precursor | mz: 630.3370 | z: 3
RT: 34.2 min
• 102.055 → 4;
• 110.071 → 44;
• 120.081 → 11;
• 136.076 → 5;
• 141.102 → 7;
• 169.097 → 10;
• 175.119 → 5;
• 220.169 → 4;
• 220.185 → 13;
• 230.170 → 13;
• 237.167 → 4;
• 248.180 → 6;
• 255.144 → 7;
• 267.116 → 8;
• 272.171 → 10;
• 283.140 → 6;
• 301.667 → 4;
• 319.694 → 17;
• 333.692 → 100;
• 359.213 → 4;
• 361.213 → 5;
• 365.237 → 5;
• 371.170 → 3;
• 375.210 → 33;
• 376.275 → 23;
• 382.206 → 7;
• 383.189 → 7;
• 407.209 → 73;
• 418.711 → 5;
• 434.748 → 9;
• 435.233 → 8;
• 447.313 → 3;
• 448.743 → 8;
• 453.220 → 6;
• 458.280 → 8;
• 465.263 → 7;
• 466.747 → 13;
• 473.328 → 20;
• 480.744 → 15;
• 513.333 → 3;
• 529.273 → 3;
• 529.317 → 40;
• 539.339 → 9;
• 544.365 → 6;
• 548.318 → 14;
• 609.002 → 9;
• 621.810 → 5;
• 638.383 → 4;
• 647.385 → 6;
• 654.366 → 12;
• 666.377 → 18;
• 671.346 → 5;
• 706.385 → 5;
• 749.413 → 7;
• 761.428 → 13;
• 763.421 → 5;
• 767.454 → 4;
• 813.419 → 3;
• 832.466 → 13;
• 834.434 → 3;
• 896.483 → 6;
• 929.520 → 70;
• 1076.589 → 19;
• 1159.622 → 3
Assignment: [+229.1629]-EVAHM[+15.9949]FPANVIYPR
Conf.: very strong, 99%
Mods: a TMT 6/10/11-plex tag on the N-terminus and oxidation on M5
Chemical formula: C84[13C]4H134N21[15N]O22S
Monoisotopic mass: 1887.9868 Da
Explained intensity: 70%
Bonds covered: 13 of 13
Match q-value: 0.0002
Protein: BRCT domain-containing protein (E8L03_08605, A0ABX6NEF4)
Protein's organism: Oceanidesulfovibrio marinus
Fragment matches:
imm E: 102.055
imm H: 110.071
imm F: 120.081
imm Y: 136.076
int PA-CO: 141.102
int PA: 169.097
y1: 175.119
whole tag: 230.170
y2-NH3: 255.144
y2: 272.171
int PAN: 283.140
b4++: 333.692
b1: 359.213
int PANV: 382.206
b5++: 407.209
y3: 435.233
b2: 458.280
y8++: 465.263
b6++: 480.744
b7++: 529.273
b3: 529.317
y4: 548.318
p-CH4SO+++: 609.002
b9++: 621.810
a4: 638.383
y5: 647.385
b4: 666.377
b10++: 671.346
b5-CH4SO: 749.413
y6: 761.428
b5: 813.419
y7: 832.466
b6-CH4SO: 896.483
y8: 929.520
y9: 1076.589
y10-CH4SO: 1159.622

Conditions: Source organism: Oceanidesulfovibrio marinus. Experimental condition: run type: fraction series; strain: CS1; material: cells. Cleavage enzyme: trypsin. Fragmentation: HCD; instrument: Q Exactive Plus.